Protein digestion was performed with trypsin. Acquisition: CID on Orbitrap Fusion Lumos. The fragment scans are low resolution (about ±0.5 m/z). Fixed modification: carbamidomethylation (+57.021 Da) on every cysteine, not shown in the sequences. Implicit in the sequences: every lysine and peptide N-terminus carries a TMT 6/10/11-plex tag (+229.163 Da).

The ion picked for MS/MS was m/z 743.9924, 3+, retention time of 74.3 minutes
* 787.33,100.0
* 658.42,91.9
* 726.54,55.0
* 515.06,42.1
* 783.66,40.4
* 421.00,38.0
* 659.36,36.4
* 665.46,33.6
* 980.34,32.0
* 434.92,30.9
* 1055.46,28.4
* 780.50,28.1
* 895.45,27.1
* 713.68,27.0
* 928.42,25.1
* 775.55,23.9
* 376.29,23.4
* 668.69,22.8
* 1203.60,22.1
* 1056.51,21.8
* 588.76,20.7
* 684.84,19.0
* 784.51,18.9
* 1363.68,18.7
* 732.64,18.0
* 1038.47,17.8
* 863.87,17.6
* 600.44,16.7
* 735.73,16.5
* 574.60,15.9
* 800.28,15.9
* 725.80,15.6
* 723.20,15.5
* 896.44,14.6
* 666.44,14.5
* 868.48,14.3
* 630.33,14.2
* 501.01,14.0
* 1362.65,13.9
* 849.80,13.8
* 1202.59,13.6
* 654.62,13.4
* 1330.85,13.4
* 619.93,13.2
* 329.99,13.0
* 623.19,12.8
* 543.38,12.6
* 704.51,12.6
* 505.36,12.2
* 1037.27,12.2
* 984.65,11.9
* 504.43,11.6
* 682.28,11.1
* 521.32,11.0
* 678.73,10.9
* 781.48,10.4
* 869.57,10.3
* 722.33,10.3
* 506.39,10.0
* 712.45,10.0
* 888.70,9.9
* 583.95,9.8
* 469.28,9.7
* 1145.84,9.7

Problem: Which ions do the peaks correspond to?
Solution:
376.29 → y1
505.36 → y2
665.46 → y3
780.50 → y4
895.45 → y5
1055.46 → y6
1202.59 → y7
1362.65 → y8
787.33 → y10²⁺
521.32 → b2
658.42 → b3
329.99 → b3²⁺
868.48 → b5
434.92 → b5²⁺
515.06 → b6²⁺
668.69 → b8²⁺
725.80 → b9²⁺
783.66 → b10²⁺
1038.47 → y6-NH3
630.33 → a3
659.36 → b3 isotope
666.44 → y3 isotope
781.48 → y4 isotope
896.44 → y5 isotope
1056.51 → y6 isotope

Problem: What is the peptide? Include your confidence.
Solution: MCHPLCFCDDCEK, high, 99%

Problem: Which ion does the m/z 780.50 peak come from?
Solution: The m/z 780.50 peak is y4, meaning the last 4 residues (DCEK), charge 1+.

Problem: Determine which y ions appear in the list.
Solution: y1, y2, y3, y4, y5, y6, y7, y8 and y10.